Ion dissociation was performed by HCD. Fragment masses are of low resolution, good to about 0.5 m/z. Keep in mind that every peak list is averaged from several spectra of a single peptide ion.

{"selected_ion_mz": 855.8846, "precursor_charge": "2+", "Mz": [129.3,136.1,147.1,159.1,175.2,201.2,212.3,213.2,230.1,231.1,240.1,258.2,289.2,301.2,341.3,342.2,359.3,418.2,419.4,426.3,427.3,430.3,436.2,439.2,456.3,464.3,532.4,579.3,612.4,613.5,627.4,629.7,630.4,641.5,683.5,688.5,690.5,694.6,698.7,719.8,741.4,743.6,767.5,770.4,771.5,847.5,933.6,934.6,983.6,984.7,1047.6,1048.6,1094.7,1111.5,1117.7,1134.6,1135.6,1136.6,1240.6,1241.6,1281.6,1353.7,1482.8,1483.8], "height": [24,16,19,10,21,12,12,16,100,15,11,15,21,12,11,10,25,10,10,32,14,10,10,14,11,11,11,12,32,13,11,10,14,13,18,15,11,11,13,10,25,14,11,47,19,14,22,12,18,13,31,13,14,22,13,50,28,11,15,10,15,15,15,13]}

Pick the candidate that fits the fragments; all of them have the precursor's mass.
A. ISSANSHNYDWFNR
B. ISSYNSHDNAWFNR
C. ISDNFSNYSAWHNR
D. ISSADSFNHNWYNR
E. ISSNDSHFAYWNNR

C
Matched b and y ions: 5 for A, 5 for B, 14 for C, 5 for D and 4 for E.

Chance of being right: 0.99
Annotated peaks: y9 at 1134.6; y6 at 770.4; y3 at 426.3; y4 at 612.4; y8 at 1047.6; y9 iso1 at 1135.6; y7 at 933.6; y1 at 175.2; y2 at 289.2; y6 iso1 at 771.5; y5 at 683.5; Y immonium at 136.1; y10 at 1281.6; y4 iso1 at 613.5; y10(2+) at 641.5; y8 iso1 at 1048.6; y11(2+) at 698.7; y7 iso1 at 934.6; b2 at 201.2; b4 at 430.3; W immonium at 159.1